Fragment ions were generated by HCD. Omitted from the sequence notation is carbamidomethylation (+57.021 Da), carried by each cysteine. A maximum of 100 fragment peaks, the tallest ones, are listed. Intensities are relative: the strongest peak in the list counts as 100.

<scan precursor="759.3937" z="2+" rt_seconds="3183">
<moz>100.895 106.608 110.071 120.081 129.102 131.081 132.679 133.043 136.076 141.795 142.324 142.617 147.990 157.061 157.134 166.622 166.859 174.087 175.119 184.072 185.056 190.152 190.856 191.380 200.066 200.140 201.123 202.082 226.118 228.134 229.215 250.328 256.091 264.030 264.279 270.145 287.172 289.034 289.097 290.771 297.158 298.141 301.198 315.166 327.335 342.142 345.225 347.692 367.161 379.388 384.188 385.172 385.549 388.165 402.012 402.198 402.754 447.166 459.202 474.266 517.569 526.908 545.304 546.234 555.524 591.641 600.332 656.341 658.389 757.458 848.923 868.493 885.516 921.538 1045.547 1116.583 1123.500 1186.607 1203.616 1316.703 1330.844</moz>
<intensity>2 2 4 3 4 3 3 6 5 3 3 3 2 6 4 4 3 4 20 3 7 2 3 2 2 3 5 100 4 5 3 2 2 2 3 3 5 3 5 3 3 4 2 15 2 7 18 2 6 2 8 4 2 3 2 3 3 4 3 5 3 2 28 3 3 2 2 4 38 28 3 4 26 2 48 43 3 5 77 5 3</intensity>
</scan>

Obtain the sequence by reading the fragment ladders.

Given a precursor m/z of 759.3937 and a charge of 2+, the neutral mass equals 1516.773 Da.

y ions in order from the C-terminus, measured from water plus a proton (19.018):
y1 175.119: +156.101 = R
y3 345.225: +170.106 = a mass that would fit A + V, or G + L/I
y4 474.266: +129.041 = E
y5 545.304: +71.038 = A
y6 658.389: +113.085 = L/I
y7 757.458: +99.069 = V
y8 885.516: +128.058 = Q
y9 1045.547: +160.031 = C(+57.02)
y10 1116.583: +71.036 = A
y11 1203.616: +87.033 = S
y12 1316.703: +113.087 = L/I
Intact peptide (MH+) less the final y ion: 201.08 = a mass that would fit N + S

Stepping through the b ions from the N-terminus, beginning from a proton (1.007):
b2 202.082: +201.075 = a mass that would fit N + S
b3 315.166: +113.084 = L/I
b4 402.198: +87.032 = S

These singly charged ions give only part of the sequence: [201.075]LSACQVLAE[170.106]R. Mass does not tell L from I, so L stands for either.

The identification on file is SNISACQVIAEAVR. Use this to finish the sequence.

SN weighs 201.075, for the gap of 201.075.
AV weighs 170.106, for the gap of 170.106.
Whole peptide: calculated 1516.767 Da, measured 1516.773.

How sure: almost certain, 99%
Peak annotations: 133.043 imm(C(cam)), 174.087 a2, 175.119 y1, 184.072 b2-H2O, 185.056 b2-NH3, 200.140 internal NI-CO, 201.123 internal IS, 202.082 b2, 228.134 internal NI, 287.172 a3, 289.097 internal CQ, 297.158 b3-H2O, 298.141 b3-NH3, 315.166 b3, 345.225 y3, 384.188 b4-H2O, 385.172 b4-NH3, 388.165 internal CQV, 402.198 b4, 447.166 internal SACQ, 459.202 internal ACQV, 474.266 y4, 545.304 y5, 658.389 y6, 757.458 y7, 868.493 y8-NH3, 885.516 y8, 1045.547 y9, 1116.583 y10, 1203.616 y11, 1316.703 y12